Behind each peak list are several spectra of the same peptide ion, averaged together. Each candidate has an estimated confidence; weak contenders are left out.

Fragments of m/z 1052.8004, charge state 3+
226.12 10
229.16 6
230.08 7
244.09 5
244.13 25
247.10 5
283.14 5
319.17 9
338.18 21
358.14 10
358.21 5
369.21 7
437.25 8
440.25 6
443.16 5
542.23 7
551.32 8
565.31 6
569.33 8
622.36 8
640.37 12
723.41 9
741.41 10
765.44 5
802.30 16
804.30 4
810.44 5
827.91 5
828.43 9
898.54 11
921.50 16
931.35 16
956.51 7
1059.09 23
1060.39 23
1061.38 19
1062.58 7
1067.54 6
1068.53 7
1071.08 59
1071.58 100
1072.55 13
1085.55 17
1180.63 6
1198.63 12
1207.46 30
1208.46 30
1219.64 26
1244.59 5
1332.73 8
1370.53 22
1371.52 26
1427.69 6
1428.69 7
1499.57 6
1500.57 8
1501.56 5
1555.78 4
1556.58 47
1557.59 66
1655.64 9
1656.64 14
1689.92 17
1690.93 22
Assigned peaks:
338.18 y2
437.25 y3
565.31 y4
369.21 b4
569.33 b6
640.37 b7
741.41 b8
956.51 b10
1085.55 b11
1198.63 b12
1427.69 b14
1555.78 b15
551.32 b6-H2O
622.36 b7-H2O
723.41 b8-H2O
810.44 b9-H2O
1067.54 b11-H2O
1068.53 b11-NH3
1180.63 b12-H2O
358.14 int NDQ
1428.69 b14 isotope
Candidate sequences:
#1 PLGTSLATSQEINDQVGEYFEEC(ph)QVYR (99%)
Theoretical neutral mass: 3155.3795 Da
Species: Escherichia coli

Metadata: Sample: Escherichia coli. Method used for fragmentation: HCD.